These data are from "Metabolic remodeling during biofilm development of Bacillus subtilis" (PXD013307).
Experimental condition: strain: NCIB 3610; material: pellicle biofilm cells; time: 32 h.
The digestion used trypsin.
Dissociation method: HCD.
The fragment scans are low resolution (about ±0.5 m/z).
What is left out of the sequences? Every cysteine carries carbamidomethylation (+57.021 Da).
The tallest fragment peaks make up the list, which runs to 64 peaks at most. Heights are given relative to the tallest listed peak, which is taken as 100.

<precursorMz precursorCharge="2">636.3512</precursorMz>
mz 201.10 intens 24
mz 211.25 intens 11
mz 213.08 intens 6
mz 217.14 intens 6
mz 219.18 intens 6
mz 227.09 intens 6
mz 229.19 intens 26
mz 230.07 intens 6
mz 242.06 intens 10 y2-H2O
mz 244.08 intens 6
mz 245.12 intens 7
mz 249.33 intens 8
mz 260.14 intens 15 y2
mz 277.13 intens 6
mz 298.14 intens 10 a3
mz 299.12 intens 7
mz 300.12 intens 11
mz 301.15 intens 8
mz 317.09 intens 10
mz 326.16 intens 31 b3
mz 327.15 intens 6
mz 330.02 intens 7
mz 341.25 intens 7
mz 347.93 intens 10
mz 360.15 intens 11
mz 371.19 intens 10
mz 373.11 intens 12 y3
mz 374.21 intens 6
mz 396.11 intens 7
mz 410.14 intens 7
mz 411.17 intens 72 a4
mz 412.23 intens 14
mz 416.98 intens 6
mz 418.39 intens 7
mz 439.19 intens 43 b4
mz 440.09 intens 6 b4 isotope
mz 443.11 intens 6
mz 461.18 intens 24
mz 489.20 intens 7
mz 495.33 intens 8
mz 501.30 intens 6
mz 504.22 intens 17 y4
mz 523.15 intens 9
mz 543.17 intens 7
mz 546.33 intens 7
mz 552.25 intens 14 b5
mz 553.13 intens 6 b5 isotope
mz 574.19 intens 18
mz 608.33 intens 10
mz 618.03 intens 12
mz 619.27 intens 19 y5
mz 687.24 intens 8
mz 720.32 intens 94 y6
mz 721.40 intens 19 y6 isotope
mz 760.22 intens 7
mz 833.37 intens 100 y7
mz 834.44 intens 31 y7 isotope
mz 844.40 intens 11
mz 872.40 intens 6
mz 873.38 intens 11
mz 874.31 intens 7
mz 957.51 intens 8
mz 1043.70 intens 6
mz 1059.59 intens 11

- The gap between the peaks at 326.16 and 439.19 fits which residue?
  Observed difference: 113.03. Matching residue: leucine or isoleucine (L/I). Residue mass: 113.08.

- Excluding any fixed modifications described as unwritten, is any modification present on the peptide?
  Reportable modification: yes; cyclisation to pyroglutamate on the N-terminus.

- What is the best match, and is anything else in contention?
    (-17.03)-QVDIITDMLIK | 99%